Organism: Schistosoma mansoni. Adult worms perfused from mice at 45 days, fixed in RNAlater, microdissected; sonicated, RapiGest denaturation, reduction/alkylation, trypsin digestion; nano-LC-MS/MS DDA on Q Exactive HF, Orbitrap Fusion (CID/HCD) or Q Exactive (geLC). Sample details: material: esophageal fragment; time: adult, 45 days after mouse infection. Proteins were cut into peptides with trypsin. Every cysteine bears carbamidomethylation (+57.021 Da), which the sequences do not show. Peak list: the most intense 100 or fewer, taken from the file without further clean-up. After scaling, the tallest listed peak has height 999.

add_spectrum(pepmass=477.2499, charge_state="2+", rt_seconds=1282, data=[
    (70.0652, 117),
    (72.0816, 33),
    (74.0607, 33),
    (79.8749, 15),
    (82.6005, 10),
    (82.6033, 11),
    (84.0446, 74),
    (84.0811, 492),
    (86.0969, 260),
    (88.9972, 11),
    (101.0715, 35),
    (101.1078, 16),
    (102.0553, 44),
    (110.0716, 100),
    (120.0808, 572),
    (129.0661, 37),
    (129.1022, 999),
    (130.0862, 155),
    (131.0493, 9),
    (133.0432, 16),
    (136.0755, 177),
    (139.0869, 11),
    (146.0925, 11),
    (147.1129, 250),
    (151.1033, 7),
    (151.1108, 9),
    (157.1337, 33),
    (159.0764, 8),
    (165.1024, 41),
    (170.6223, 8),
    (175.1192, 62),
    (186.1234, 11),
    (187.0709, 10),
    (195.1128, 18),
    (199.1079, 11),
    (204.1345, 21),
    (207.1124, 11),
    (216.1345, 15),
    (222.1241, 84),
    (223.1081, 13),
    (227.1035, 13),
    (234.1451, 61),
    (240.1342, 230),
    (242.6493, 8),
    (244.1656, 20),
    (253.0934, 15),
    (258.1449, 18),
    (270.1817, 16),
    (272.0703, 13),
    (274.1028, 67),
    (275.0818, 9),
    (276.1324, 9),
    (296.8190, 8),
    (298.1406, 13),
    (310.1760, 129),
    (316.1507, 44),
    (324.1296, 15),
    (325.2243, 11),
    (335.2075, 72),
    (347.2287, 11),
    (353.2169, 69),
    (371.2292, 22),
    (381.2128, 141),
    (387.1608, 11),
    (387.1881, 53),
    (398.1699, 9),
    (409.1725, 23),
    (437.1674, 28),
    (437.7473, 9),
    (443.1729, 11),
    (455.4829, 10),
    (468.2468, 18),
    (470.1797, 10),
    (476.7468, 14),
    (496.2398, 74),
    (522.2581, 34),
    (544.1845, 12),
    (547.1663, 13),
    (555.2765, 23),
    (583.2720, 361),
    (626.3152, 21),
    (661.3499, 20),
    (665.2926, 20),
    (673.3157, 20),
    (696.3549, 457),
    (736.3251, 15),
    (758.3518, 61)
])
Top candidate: EKLSDAYK
Probability correct: 99%
Calculated monoisotopic mass: 952.4866 Da
Precursor mass error: -1.4 ppm
Precursor neutral mass: 952.485 Da
Residues whose order the peaks leave open: E1-K2
Peaks accounted for: 84.04 = immonium E-H2O | 84.08 = immonium K-NH3 | 86.10 = immonium L/I | 101.11 = immonium K | 102.06 = a1 | 129.10 = y1-H2O | 130.09 = y1-NH3 | 136.08 = immonium Y | 147.11 = y1 | 159.08 = internal DA-CO | 187.07 = internal DA | 240.13 = b2-H2O | 258.14 = b2 | 274.10 = internal SDA | 298.14 = internal LSD-H2O | 310.18 = y2 | 316.15 = internal LSD | 353.22 = b3-H2O | 371.23 = b3 | 381.21 = y3 | 387.19 = internal LSDA | 437.17 = internal SDAY | 468.25 = p-H2O²⁺ | 496.24 = y4 | 555.28 = b5-H2O | 583.27 = y5 | 626.32 = b6-H2O | 696.35 = y6